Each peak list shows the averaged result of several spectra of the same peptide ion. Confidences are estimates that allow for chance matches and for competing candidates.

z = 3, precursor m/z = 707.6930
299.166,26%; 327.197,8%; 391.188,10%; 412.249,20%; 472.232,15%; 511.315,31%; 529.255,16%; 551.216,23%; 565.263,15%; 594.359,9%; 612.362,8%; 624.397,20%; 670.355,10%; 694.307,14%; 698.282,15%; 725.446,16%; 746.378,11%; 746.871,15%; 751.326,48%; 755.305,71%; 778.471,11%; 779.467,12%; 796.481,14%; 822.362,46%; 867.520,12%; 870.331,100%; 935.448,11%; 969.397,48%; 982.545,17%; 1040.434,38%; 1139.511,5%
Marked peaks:
  870.331 y(7)
  755.305 y(6)
  969.397 y(8)
  1040.434 y(9)
  511.315 b(5)
  299.166 b(3)
  551.216 y(4)
  412.249 b(4)
  624.397 b(6)
  982.545 b(10)
  725.446 b(7)
  698.282 y(5)
  796.481 b(8)
  867.520 b(9)
  778.471 b(8)-H2O
  391.188 y(3)
  327.197 NLV internal
  1139.511 y(10)
Match: AINLVLTAADVAVDGFC(+57.02)ESR
Probability correct: 0.99
Modifications: carbamidomethylation on C17 | Elemental formula: C91H149N25O31S | Backbone bonds with an ion: 15 of 19 | Residues whose order the peaks leave open: A1-N3, E18-R20

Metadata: The sample comes from Zea mays. MS2 fragmentation method: CID.